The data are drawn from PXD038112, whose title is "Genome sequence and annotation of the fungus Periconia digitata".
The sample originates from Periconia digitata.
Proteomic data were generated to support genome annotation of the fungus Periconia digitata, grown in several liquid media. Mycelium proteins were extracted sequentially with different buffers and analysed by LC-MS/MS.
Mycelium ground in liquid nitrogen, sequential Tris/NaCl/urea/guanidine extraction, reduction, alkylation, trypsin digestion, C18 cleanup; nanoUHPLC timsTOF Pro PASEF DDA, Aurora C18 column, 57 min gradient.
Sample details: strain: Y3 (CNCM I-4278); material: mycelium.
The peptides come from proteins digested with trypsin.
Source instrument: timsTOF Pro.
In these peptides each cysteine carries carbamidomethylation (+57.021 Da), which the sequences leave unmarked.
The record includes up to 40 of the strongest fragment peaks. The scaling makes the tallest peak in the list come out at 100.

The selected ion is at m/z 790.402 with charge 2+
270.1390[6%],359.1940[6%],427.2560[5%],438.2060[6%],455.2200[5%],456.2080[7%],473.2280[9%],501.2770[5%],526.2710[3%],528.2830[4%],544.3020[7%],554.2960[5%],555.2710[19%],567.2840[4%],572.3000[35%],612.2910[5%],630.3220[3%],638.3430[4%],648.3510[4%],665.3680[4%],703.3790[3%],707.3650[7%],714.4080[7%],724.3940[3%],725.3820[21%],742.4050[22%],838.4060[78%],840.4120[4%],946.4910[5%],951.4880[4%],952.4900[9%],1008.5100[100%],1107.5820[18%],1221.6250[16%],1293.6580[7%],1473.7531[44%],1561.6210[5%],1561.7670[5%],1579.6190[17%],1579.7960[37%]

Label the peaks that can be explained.
- y9, 1008.5100
- y7, 838.4060
- parent, 1579.7960
- b6, 572.3000
- b8, 742.4050
- b8-NH3, 725.3820
- b6-NH3, 555.2710
- y10, 1107.5820
- y11, 1221.6250
- b5, 473.2280
- b5-NH3, 456.2080
- a8, 714.4080
- b4, 359.1940
- b5-H2O, 455.2200
- b7-NH3, 612.2910
- y10^2, 554.2960
- y4, 567.2840
- y8, 951.4880
- y13^2, 703.3790
- b8-H2O, 724.3940

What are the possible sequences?
SSLANVGLPSSAYWK (99%)